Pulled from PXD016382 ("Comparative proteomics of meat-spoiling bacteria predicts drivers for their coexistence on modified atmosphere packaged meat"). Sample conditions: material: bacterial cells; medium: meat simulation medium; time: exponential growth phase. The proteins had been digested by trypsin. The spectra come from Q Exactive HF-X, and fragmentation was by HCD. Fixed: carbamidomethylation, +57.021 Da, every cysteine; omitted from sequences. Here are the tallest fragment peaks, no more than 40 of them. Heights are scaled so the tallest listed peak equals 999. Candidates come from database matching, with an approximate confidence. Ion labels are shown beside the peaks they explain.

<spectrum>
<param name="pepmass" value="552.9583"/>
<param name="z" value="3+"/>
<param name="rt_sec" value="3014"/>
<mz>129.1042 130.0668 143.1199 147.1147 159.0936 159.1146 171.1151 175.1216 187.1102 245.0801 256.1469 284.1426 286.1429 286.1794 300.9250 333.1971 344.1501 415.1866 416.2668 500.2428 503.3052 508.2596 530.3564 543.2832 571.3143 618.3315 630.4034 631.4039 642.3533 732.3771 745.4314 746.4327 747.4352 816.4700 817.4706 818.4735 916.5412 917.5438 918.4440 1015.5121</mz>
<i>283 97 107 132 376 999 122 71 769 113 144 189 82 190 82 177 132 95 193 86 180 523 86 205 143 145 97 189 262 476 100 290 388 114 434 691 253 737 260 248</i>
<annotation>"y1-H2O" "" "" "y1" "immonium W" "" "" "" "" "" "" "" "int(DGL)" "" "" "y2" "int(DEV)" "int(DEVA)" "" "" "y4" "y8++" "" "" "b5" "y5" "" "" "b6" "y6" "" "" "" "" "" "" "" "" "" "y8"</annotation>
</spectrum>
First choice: VKDEVAPWNDGLWK [99%]
Mods: none; Monoisotopic mass: 1655.8308 Da; Mass error: +13.5 ppm; Explained intensity: 32%; Bond coverage: 7 of 13; Protein match: GNAT family N-acetyltransferase (RAK27_01375, A0AAW9JYM9); Protein positions: 308-321; Organism: Carnobacterium maltaromaticum; Neutral mass: 1655.853 Da; Stretches of unproven order: V1-V5, P7-W8, G11-L12